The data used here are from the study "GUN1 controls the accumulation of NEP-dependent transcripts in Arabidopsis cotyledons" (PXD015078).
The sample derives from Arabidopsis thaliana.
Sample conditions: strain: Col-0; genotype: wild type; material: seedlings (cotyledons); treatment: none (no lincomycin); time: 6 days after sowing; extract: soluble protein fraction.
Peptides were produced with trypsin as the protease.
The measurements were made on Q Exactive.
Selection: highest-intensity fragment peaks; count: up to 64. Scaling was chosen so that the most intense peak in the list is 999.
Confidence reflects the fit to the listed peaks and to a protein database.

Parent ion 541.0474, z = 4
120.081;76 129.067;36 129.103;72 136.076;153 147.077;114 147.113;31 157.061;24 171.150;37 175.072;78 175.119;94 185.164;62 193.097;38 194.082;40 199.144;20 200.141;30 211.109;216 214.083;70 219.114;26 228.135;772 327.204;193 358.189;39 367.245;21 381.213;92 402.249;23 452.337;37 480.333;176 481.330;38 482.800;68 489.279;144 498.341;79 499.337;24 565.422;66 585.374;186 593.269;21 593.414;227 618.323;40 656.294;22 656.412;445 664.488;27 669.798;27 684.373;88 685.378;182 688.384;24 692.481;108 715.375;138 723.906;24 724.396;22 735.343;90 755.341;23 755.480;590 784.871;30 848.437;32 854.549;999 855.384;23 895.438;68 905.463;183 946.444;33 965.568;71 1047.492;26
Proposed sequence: RPLLIVIGDHTC(+57.02)APESLNR, very strong
Modified residues: carbamidomethylation on C12; Chemical formula: C93H157N29O28S; Monoisotopic mass: 2160.1474 Da; Error: +6.1 ppm; Backbone bonds with an ion: 12 of 18; Precursor neutral mass: 2160.160 Da; Residues whose order the peaks leave open: R1-L3, I7-H10, L17-N18
Matched peaks:
175.119	y1
402.249	y3
489.279	y4
618.323	y5
715.375	y6
358.189	y6^2+
946.444	y8
1047.492	y9
735.343	y13^2+
784.871	y14^2+
367.245	b3
480.333	b4
593.414	b5
692.481	b6
688.384	b12^2+
723.906	b13^2+
669.798	y12-H2O^2+
452.337	a4
565.422	a5
664.488	a6